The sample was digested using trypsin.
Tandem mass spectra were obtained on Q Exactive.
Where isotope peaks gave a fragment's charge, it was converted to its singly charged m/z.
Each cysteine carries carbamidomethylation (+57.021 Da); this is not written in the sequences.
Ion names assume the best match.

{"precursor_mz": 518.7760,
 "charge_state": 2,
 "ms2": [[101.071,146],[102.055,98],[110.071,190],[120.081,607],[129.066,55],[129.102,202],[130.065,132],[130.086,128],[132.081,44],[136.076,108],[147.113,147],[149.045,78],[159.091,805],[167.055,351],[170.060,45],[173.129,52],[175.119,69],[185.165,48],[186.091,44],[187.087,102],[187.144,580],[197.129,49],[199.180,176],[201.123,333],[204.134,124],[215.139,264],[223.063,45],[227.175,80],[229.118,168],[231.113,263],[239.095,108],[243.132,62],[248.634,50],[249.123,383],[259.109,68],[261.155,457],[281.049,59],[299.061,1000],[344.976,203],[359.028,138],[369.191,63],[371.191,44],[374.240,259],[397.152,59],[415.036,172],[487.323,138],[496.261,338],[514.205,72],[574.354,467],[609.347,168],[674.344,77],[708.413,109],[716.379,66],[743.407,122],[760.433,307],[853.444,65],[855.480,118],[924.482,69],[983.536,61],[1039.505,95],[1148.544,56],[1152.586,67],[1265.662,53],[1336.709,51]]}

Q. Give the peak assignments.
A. y1 147.113 | y2 204.134 | y3 261.155 | y4 374.240 | y5 487.323 | y6 574.354 | y7 760.433 | y1-H2O 129.102 | y1-NH3 130.086 | y7-NH3 743.407 | b2-H2O 259.109 | a1 102.055 | a2 249.123 | Imm-F 120.081 | Imm-W 159.091

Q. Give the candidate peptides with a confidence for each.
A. EFWSLLGGK
Probability correct: 99%

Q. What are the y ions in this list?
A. y1, y2, y3, y4, y5, y6 and y7.

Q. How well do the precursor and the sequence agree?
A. The calculated m/z is 518.7767, so the error is -1.4 ppm.